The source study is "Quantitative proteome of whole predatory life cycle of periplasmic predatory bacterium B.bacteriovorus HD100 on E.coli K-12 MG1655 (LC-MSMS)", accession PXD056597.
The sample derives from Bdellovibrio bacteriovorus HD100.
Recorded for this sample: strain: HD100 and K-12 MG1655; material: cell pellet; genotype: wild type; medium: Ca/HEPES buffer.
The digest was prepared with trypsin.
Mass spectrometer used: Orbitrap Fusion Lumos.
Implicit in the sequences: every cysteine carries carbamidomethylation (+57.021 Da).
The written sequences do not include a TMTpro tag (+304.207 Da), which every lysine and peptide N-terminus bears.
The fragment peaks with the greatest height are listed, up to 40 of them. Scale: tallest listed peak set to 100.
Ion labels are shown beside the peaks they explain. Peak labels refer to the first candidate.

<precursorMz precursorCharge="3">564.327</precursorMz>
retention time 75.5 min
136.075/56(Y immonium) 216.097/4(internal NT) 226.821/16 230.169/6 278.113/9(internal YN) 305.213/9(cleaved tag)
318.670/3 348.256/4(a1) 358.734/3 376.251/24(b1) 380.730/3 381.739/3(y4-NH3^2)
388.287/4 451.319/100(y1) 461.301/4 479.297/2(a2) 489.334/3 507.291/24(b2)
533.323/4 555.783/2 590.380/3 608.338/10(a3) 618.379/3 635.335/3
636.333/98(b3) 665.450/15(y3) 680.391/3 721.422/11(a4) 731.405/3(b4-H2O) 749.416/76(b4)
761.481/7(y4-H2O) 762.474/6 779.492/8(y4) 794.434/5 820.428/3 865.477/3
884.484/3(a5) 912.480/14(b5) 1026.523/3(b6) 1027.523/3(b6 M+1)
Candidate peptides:
1. AMELYNTLK, 99%
Calculated monoisotopic mass: 1689.9621 Da
Intensity explained: 86%
Bond coverage: 7 of 8
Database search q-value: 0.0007
From protein: General secretion pathway protein C (gspC, Q6MMM7)
Organism: Bdellovibrio bacteriovorus
Observed mass: 1689.959 Da